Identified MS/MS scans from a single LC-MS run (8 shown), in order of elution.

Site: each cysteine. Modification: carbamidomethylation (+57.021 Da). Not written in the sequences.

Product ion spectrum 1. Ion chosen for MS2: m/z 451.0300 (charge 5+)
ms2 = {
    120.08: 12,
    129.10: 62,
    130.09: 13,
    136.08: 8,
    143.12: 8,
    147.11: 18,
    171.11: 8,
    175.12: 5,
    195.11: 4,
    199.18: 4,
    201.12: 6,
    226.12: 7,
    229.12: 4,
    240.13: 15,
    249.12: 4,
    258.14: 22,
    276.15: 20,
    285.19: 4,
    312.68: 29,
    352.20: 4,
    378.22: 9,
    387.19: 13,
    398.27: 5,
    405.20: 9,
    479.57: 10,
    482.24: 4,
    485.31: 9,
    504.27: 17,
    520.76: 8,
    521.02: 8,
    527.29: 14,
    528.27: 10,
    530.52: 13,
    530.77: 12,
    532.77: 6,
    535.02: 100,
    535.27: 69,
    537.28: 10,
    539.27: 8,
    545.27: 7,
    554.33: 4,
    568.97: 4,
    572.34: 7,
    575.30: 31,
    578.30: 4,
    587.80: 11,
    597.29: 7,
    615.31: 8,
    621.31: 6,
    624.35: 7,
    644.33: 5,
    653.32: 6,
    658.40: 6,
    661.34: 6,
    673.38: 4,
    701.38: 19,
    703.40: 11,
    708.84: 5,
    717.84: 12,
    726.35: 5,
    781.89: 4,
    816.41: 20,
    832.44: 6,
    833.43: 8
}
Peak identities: 147.11 [y1], 276.15 [y2], 405.20 [y3], 504.27 [y4], 575.30 [y5], 703.40 [y6], 352.20 [y6 2+], 832.44 [y7], 482.24 [y8 2+], 532.77 [y9 2+], 597.29 [y10 2+], 661.34 [y11 2+], 479.57 [y12 3+], 130.09 [y1-NH3], 258.14 [y2-H2O], 387.19 [y3-H2O], 129.10 [a1]
Assignment: [+43.0058]-LGGKLSSEDKETMEKAVEEK
Match probability: 0.90
Other contenders: none close
Modifications: carbamylation on the N-terminus
Formula: C93H159N25O37S
Monoisotopic mass: 2250.1049 Da
Precursor mass error: +3.8 ppm
Explained intensity: 32%

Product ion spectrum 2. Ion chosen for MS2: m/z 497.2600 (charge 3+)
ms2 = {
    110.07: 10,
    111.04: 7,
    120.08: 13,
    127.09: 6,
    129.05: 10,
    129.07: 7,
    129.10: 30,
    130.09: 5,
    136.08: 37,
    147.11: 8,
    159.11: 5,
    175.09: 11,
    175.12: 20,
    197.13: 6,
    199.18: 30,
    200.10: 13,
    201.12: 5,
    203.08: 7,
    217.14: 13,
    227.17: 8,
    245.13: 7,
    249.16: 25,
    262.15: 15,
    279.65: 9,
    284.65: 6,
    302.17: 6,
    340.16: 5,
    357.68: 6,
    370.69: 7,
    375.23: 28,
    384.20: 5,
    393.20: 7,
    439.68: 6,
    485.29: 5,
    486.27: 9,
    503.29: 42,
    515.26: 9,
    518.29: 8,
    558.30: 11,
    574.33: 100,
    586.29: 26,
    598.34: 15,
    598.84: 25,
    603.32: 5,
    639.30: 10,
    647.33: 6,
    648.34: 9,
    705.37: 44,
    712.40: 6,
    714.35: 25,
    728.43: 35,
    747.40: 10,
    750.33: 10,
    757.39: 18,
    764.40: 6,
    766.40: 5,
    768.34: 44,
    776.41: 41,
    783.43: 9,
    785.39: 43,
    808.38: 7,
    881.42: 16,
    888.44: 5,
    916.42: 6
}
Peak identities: 175.12 [y1], 262.15 [y2], 375.23 [y3], 503.29 [y4], 574.33 [y5], 705.37 [y6], 776.41 [y7], 485.29 [y4-H2O], 486.27 [y4-NH3], 129.10 [a1]
Assignment: [+43.0058]-IKETAQAMAQLSR
Match probability: 0.90
Other contenders: none close
Modifications: carbamylation on the N-terminus
Formula: C61H108N20O21S
Monoisotopic mass: 1488.7719 Da
Precursor mass error: -9.2 ppm
Explained intensity: 34%

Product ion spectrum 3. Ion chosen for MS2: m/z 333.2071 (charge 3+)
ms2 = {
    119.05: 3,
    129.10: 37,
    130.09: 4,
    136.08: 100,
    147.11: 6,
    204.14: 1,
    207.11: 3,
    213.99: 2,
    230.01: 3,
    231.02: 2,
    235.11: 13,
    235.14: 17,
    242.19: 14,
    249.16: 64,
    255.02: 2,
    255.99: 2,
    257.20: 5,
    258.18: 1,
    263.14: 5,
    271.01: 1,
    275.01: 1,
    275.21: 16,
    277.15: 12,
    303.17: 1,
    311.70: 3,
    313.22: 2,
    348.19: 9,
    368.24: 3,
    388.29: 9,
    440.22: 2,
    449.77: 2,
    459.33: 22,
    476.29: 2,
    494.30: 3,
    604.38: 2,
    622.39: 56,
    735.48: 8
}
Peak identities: 147.11 [y1], 275.21 [y2], 388.29 [y3], 459.33 [y4], 622.39 [y5], 311.70 [y5 2+], 735.48 [y6], 368.24 [y6 2+], 449.77 [y7 2+], 263.14 [b2], 129.10 [y1-H2O], 130.09 [y1-NH3], 257.20 [y2-H2O], 258.18 [y2-NH3], 235.14 [a2], 207.11 [internal-YA-CO], 235.11 [internal-YA], 242.19 [internal-LK], 249.16 [internal-YI-CO], 277.15 [internal-YI], 313.22 [internal-ALK], 348.19 [internal-IYA], 440.22 [internal-YIY], 476.29 [internal-YALK], 136.08 [Y immonium]
Assignment: VYIYALKK
Match probability: 0.99
Other contenders: none close
Modifications: none
Formula: C50H80N10O11
Monoisotopic mass: 996.6008 Da
Precursor mass error: -1.3 ppm
Explained intensity: 95%

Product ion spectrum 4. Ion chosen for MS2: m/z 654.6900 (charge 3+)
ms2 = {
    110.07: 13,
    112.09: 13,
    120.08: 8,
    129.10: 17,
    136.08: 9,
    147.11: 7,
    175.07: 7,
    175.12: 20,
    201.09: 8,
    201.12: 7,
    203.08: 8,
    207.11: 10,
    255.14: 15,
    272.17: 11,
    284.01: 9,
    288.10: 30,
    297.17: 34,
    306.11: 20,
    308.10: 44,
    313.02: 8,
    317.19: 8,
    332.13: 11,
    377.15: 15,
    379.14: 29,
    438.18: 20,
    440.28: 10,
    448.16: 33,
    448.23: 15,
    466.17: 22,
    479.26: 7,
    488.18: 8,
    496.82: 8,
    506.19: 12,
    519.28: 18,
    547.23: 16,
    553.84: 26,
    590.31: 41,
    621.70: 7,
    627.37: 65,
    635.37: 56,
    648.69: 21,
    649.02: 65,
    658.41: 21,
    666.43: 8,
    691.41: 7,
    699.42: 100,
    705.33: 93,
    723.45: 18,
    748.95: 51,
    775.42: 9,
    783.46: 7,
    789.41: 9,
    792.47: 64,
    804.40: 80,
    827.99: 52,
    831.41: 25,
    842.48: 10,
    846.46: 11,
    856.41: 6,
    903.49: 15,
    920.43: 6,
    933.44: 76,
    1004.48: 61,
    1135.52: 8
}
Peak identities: 175.12 [y1], 272.17 [y2], 666.43 [y6], 723.45 [y7], 440.28 [y8 2+], 496.82 [y9 2+], 553.84 [y10 2+], 635.37 [y11 2+], 699.42 [y12 2+], 748.95 [y13 2+], 792.47 [y14 2+], 827.99 [y15 2+], 255.14 [y2-NH3], 783.46 [y14-H2O 2+], 112.09 [R-NH3 immonium], 136.08 [Y immonium]
Assignment: M[+15.9949]CASVKYNIRGPALIPR
Match probability: 0.90
Other contenders: none close
Modifications: oxidation on M1
Formula: C85H144N26O23S2
Monoisotopic mass: 1961.0339 Da
Precursor mass error: +7.3 ppm
Explained intensity: 30%

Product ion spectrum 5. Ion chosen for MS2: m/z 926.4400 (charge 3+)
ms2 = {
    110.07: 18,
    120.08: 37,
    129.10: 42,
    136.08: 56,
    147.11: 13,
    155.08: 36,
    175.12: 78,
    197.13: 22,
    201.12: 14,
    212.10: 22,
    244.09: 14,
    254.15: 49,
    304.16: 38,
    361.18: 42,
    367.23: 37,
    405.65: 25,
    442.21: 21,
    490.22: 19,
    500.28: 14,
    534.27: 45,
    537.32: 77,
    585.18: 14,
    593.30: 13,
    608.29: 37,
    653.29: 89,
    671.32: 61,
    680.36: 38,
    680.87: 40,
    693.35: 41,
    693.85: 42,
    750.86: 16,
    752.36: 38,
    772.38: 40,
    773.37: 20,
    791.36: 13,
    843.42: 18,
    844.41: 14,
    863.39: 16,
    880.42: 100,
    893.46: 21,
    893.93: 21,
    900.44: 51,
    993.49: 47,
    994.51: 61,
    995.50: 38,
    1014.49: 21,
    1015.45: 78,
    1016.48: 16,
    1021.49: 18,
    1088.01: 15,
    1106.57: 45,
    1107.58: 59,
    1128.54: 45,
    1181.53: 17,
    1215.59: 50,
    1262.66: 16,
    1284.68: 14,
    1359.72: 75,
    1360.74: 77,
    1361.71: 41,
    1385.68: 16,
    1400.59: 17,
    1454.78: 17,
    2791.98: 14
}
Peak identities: 175.12 [y1], 304.16 [y2], 534.27 [y4], 671.32 [y5], 772.38 [y6], 900.44 [y7], 1015.45 [y8], 1128.54 [y9], 1215.59 [y10], 608.29 [y10 2+], 1385.68 [y12], 693.35 [y12 2+], 750.86 [y13 2+], 893.46 [y16 2+], 442.21 [y7-NH3 2+], 773.37 [b13-NH3 2+], 110.07 [H immonium], 120.08 [F immonium], 693.85 [y12 2+ isotope]
Assignment: [+42.0106]-KFKCPECTAIDGLSLDQTHMVER
Match probability: 0.98
Other contenders: none close
Modifications: acetylation on the N-terminus
Formula: C117H189N33O39S3
Monoisotopic mass: 2776.2983 Da
Precursor mass error: -0.0 ppm
Explained intensity: 33%

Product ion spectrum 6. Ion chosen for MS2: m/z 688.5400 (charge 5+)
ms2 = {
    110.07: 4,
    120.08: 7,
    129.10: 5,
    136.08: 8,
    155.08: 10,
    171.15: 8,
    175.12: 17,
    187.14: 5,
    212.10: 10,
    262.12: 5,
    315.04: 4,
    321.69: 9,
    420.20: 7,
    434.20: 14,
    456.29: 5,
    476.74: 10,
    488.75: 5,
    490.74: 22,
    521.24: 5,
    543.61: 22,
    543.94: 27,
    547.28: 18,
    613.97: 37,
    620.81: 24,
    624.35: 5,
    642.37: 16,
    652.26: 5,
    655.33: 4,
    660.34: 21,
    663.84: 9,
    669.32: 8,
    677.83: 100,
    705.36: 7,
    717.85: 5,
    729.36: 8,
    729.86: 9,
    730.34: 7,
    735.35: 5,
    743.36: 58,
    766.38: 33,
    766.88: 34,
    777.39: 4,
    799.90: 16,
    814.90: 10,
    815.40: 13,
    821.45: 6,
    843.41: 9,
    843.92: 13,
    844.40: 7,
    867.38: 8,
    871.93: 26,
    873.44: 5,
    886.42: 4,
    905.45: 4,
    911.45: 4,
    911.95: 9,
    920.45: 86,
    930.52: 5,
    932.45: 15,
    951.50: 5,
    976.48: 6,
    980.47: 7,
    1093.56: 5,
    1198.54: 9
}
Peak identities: 175.12 [y1], 642.37 [y5], 321.69 [y5 2+], 660.34 [y11 2+], 717.85 [y12 2+], 766.38 [y13 2+], 814.90 [y14 2+], 543.61 [y14 3+], 843.41 [y15 2+], 871.93 [y16 2+], 920.45 [y17 2+], 613.97 [y17 3+], 867.38 [b7], 434.20 [b7 2+], 980.47 [b8], 490.74 [b8 2+], 1093.56 [b9], 547.28 [b9 2+], 620.81 [b10 2+], 677.83 [b11 2+], 743.36 [b12 2+], 799.90 [b13 2+], 905.45 [b16 2+], 624.35 [y5-H2O], 911.45 [y17-H2O 2+], 911.95 [y17-NH3 2+], 669.32 [b11-NH3 2+], 155.08 [internal-PG], 212.10 [internal-PGG], 262.12 [internal-FN], 521.24 [internal-PGGPPD], 110.07 [H immonium], 120.08 [F immonium], 136.08 [Y immonium], 543.94 [y14 3+ isotope], 766.88 [y13 2+ isotope], 815.40 [y14 2+ isotope], 843.92 [y15 2+ isotope]
Assignment: WDRGTNHLLFNMLPGGPPDYNTALDVPRDR with an M+1 precursor
Match probability: 0.90
Other contenders: none close
Modifications: none
Formula: C152H229N45O45S
Monoisotopic mass: 3436.6735 Da
Explained intensity: 81%

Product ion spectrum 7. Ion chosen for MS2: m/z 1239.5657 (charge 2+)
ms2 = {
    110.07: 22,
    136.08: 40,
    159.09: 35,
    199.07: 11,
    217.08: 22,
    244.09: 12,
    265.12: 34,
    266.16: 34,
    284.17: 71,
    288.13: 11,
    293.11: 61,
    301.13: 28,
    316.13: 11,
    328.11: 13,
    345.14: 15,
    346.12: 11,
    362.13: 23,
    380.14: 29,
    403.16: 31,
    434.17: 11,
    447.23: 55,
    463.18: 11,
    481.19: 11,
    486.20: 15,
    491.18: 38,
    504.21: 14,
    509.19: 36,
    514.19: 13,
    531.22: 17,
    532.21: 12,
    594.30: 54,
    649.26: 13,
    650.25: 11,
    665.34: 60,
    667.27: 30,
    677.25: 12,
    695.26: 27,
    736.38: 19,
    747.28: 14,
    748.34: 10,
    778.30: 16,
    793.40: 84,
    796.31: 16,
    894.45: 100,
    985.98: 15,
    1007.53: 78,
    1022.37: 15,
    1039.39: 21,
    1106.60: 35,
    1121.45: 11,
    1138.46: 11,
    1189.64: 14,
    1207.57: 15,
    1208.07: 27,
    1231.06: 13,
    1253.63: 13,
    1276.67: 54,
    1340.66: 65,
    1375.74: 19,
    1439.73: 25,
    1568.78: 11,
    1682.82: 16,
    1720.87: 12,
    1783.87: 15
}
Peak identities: 284.17 [y2], 447.23 [y3], 594.30 [y4], 665.34 [y5], 736.38 [y6], 793.40 [y7], 894.45 [y8], 1007.53 [y9], 1106.60 [y10], 1253.63 [y11], 1340.66 [y12], 1439.73 [y13], 1568.78 [y14], 1682.82 [y15], 1783.87 [y16], 293.11 [b2], 380.14 [b3], 509.19 [b4], 695.26 [b5], 796.31 [b6], 1039.39 [b8], 1138.46 [b9], 266.16 [y2-H2O], 1189.64 [y11-CH4SO], 1276.67 [y12-CH4SO], 1375.74 [y13-CH4SO], 362.13 [b3-H2O], 491.18 [b4-H2O], 677.25 [b5-H2O], 778.30 [b6-H2O], 1022.37 [b8-NH3], 1121.45 [b9-NH3], 265.12 [a2], 481.19 [a4], 1207.57 [precursor-CH4SO 2+], 1231.06 [precursor-NH3 2+], 199.07 [internal-ES-H2O], 217.08 [internal-ES], 244.09 [internal-NE], 288.13 [internal-WT], 301.13 [internal-YH], 316.13 [internal-EW], 328.11 [internal-ESE-H2O], 345.14 [internal-TNE], 346.12 [internal-ESE], 403.16 [internal-SEW], 463.18 [internal-EVSM[+15.9949]], 504.21 [internal-SEWT], 531.22 [internal-EWTN], 532.21 [internal-ESEW], 110.07 [H immonium], 136.08 [Y immonium], 159.09 [W immonium], 1208.07 [precursor-CH4SO 2+ isotope]
Assignment: YESEWTNEVSM[+15.9949]VLTGAAFYHK
Match probability: 0.99
Other contenders: none close
Modifications: oxidation on M11
Formula: C112H160N26O36S
Monoisotopic mass: 2477.1209 Da
Precursor mass error: -1.6 ppm
Explained intensity: 92%

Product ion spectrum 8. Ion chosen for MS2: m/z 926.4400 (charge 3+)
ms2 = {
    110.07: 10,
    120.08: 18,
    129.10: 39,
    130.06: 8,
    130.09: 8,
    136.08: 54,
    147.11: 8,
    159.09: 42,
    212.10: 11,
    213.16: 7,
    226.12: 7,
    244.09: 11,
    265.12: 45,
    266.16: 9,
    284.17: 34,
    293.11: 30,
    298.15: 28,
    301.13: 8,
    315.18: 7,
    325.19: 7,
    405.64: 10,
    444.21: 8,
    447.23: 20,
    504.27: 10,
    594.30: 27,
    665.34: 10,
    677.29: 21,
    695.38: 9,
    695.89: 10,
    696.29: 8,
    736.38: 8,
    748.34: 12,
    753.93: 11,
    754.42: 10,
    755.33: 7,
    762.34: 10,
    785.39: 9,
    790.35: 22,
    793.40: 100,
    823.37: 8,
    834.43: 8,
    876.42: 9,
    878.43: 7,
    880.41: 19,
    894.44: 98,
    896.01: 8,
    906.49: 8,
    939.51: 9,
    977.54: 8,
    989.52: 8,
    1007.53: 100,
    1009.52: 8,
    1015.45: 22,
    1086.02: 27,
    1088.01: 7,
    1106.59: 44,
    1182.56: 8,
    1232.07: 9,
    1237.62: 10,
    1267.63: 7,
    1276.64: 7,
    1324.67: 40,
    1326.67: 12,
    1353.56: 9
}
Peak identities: 147.11 [y1], 284.17 [y2], 447.23 [y3], 594.30 [y4], 665.34 [y5], 736.38 [y6], 793.40 [y7], 894.44 [y8], 1007.53 [y9], 504.27 [y9 2+], 1106.59 [y10], 1324.67 [y12], 315.18 [b2], 823.37 [b6], 1353.56 [b10], 677.29 [b10 2+], 129.10 [y1-H2O], 130.09 [y1-NH3], 266.16 [y2-H2O], 989.52 [y9-H2O], 298.15 [b2-NH3], 213.16 [internal-VL], 244.09 [internal-NE], 265.12 [internal-YE-CO], 293.11 [internal-YE], 301.13 [internal-YH], 444.21 [internal-TNEV], 110.07 [H immonium], 120.08 [F immonium], 136.08 [Y immonium], 159.09 [W immonium]
Assignment: WKYESEWTNEVSMVLTGAAFYHK with an M+1 precursor
Match probability: 0.85
Other contenders: something unlisted, 0.15
Modifications: none
Formula: C129H182N30O37S
Monoisotopic mass: 2775.3003 Da
Explained intensity: 72%

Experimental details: The sample originates from Homo sapiens. The digest was prepared with trypsin. Peptide fragmentation: HCD.